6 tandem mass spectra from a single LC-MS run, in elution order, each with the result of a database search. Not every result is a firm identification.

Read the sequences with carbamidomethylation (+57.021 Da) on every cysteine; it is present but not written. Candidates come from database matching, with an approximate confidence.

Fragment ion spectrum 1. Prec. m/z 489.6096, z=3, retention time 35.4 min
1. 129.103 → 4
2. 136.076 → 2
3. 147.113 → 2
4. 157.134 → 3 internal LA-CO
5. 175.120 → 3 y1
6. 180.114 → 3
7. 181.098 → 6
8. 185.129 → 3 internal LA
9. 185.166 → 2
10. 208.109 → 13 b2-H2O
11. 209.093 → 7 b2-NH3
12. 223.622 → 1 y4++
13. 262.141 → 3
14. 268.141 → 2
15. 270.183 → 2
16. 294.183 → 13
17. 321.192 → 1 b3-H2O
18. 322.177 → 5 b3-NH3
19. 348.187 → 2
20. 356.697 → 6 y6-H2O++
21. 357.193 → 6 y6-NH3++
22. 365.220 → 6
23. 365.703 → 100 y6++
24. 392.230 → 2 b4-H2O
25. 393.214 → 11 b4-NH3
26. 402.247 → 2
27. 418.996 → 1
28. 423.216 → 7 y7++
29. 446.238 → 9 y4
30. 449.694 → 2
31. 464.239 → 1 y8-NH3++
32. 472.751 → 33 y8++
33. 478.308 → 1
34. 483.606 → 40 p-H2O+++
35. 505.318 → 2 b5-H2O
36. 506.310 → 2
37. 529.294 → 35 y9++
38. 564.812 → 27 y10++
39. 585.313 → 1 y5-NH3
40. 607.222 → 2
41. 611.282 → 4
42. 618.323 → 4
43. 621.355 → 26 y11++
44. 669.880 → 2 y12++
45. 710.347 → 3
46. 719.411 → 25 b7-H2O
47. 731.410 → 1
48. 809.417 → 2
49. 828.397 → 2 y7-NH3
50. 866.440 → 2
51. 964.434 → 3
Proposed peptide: QPLAIVDQRPSSR
P(correct): 0.99
Next best: n/a
Elemental formula: C62H107N21O20
Theoretical neutral mass: 1465.8001 Da
Error: +4.7 ppm
Backbone bonds with an ion: 9 of 12
Taxon: Homo sapiens

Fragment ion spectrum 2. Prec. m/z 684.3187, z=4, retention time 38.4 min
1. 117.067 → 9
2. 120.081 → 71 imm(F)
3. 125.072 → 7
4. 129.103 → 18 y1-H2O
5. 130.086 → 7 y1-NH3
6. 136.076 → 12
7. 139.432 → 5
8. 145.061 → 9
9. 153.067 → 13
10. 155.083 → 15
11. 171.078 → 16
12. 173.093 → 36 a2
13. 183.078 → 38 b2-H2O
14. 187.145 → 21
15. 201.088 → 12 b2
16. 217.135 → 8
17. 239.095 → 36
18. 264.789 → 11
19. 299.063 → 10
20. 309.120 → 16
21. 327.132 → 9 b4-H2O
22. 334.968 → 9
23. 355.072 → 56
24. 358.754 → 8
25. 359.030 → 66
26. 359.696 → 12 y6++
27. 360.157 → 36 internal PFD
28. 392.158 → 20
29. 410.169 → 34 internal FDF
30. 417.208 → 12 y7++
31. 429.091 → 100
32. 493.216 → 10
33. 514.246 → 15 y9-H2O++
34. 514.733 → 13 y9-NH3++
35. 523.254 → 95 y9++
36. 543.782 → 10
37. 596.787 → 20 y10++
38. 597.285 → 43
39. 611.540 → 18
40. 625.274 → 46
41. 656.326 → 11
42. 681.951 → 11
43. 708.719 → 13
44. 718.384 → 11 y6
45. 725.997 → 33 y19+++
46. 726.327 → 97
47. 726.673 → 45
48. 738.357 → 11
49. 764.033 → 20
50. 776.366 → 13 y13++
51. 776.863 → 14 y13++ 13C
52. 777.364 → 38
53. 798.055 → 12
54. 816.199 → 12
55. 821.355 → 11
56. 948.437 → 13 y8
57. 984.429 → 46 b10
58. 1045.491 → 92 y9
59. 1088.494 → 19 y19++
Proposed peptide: Q[+0.9840]AGSTISNSHAQPFDFPDDNQNSKK
P(correct): 0.85
Next best: n/a
Elemental formula: C115H172N34O44
Theoretical neutral mass: 2733.2267 Da
Error: +7.0 ppm
Backbone bonds with an ion: 9 of 24
Taxon: Homo sapiens

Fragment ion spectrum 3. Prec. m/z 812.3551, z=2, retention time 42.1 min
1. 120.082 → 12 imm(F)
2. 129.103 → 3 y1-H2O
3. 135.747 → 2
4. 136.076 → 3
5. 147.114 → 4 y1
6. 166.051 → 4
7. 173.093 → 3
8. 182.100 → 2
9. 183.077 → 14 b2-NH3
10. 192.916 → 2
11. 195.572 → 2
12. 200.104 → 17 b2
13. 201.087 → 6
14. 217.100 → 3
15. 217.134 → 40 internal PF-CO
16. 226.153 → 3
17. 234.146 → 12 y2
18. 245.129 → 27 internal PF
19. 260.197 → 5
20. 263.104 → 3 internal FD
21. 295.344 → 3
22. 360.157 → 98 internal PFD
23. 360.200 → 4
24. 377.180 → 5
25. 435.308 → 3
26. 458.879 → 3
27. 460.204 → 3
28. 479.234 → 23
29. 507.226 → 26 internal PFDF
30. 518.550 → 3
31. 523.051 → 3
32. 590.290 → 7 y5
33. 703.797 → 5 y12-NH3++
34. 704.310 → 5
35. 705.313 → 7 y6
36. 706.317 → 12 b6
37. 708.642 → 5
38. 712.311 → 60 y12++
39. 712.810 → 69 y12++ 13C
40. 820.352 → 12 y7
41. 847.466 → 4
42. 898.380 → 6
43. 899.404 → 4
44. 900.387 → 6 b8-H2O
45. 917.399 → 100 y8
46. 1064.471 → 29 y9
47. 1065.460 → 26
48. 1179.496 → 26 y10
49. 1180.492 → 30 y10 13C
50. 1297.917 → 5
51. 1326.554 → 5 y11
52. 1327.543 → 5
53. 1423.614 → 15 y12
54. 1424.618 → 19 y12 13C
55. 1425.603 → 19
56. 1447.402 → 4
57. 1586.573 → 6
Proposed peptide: AQPFDFPDDNQNSK via the M+1 peak
P(correct): 0.55
Next best: AQ[+0.9840]PFDFPDDNQNSK (confidence 0.35)
A deamidated peptide is hard to tell from a heavier isotope of the unmodified one.
Taxon: Homo sapiens

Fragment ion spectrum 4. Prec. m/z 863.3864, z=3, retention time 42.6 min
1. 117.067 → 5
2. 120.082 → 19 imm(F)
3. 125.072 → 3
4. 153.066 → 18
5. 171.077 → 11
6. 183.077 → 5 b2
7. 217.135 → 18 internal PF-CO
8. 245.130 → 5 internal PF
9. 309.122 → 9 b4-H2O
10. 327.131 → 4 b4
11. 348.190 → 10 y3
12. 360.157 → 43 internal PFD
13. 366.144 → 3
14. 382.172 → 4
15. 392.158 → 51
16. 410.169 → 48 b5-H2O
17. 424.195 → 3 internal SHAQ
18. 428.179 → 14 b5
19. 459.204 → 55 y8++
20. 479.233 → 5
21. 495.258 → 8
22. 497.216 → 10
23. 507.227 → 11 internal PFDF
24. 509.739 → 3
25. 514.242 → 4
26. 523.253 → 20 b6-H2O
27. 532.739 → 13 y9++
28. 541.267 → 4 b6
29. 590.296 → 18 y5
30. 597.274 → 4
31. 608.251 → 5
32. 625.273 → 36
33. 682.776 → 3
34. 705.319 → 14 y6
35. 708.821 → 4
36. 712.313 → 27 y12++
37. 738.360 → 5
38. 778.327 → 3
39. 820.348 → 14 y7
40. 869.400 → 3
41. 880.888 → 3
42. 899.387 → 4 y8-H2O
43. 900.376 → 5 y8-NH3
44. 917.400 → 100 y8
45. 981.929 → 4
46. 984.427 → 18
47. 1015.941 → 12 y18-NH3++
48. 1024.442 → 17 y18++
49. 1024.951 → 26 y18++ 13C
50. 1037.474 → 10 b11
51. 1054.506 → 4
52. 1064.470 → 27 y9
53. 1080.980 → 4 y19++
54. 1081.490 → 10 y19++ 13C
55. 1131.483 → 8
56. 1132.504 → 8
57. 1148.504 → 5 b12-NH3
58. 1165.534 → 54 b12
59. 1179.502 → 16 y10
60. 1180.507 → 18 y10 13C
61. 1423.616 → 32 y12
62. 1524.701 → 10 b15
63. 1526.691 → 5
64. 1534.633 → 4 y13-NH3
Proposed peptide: [-17.0265]-QAGSTISNSHAQPFDFPDDNQNSK
P(correct): 0.99
Next best: n/a
Elemental formula: C109H158N32O42
Theoretical neutral mass: 2587.1211 Da
Error: +6.3 ppm
Backbone bonds with an ion: 13 of 23
Taxon: Homo sapiens

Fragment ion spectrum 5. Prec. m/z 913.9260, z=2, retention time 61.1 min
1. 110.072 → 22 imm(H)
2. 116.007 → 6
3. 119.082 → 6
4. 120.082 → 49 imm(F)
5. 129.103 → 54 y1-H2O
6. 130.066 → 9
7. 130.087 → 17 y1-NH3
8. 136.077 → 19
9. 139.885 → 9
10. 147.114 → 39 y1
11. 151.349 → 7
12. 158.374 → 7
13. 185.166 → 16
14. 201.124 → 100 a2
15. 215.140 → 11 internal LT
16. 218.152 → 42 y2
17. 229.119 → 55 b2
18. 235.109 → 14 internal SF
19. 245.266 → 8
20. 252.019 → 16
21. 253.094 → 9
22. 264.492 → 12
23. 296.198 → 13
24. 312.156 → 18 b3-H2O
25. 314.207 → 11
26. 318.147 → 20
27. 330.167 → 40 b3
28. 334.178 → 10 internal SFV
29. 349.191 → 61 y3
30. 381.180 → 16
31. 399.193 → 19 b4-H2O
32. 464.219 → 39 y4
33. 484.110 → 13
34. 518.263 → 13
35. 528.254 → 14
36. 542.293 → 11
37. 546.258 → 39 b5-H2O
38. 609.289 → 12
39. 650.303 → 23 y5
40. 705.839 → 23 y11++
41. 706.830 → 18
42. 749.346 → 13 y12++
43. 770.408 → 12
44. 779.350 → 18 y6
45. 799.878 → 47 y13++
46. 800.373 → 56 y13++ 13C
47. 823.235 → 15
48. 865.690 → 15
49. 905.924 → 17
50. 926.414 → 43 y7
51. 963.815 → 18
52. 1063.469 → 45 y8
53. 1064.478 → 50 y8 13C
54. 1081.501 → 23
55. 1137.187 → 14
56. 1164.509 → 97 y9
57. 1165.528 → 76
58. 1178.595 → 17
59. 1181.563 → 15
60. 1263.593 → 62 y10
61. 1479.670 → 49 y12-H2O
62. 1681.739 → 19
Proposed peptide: DLTSFVTHFEWDMAK
P(correct): 0.99
Next best: n/a
Elemental formula: C84H119N19O25S
Theoretical neutral mass: 1825.8345 Da
Error: +1.6 ppm
Backbone bonds with an ion: 13 of 14
Taxon: Homo sapiens

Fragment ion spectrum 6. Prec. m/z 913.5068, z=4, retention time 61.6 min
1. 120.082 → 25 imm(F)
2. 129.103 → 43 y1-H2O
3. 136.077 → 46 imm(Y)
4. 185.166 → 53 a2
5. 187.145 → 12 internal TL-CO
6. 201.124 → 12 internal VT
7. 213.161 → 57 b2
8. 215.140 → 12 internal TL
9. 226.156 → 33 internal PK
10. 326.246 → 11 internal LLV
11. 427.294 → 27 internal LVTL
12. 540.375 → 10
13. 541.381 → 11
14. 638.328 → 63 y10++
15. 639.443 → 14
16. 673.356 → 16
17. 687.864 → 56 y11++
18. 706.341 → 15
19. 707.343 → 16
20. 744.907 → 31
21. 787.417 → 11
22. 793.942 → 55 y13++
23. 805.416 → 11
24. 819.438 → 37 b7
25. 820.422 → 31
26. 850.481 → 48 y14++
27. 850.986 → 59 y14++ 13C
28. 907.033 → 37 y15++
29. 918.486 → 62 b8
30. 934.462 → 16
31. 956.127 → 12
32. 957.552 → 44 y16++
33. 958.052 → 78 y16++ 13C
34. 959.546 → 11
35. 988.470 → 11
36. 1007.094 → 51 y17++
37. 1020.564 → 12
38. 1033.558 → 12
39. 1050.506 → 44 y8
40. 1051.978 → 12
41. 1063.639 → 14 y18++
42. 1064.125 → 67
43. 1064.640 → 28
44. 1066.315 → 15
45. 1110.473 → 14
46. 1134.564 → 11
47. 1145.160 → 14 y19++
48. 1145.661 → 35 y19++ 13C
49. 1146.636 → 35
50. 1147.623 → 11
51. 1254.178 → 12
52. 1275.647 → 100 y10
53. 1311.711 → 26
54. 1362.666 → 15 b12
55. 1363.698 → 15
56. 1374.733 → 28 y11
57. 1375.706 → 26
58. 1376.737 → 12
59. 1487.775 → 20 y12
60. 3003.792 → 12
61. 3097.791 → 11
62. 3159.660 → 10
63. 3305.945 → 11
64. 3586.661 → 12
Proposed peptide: IVSKEDFVLDSEYLVTLLVIVPKPNYSQWQK
P(correct): 0.90
Next best: n/a
Elemental formula: C172H268N38O49
Theoretical neutral mass: 3649.9647 Da
Error: +9.1 ppm
Backbone bonds with an ion: 14 of 30
Taxon: Homo sapiens

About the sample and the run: The sample comes from Homo sapiens. Fragmentation used: HCD.